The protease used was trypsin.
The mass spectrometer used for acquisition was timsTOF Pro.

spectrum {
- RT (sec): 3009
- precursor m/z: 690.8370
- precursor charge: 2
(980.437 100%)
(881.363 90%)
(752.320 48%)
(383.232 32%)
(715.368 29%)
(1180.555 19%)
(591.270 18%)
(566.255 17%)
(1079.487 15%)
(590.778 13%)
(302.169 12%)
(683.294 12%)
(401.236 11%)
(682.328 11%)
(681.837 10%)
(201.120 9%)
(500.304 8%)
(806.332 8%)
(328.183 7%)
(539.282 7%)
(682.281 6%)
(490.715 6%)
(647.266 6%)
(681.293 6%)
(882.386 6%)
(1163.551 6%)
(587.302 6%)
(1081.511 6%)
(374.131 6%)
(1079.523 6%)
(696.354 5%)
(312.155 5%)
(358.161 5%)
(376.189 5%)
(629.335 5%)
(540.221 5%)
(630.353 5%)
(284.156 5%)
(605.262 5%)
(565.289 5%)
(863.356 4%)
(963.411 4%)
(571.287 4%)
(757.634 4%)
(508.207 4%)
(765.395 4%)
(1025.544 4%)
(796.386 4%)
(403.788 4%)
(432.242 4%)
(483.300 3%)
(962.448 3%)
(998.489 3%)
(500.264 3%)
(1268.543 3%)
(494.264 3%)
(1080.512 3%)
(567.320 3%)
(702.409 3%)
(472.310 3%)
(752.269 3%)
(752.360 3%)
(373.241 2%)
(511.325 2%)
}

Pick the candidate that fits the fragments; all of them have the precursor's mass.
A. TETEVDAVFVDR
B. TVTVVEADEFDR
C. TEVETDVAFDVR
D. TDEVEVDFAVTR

Chosen: B (TVTVVEADEFDR).

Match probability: 0.99
Peaks accounted for: y8 (980.44); y7 (881.36); y6 (752.32); b4-H2O (383.23); y10 (1180.56); y4 (566.26); y9 (1079.49); y10^2+ (590.78); b3 (302.17); b4 (401.24); precursor-NH3^2+ (682.33); precursor-H2O^2+ (681.84); b2 (201.12); b5 (500.30); y8^2+ (490.72); y5 (681.29); b3-H2O (284.16); y7-H2O (863.36); y8-NH3 (963.41); a5 (472.31); a4 (373.24)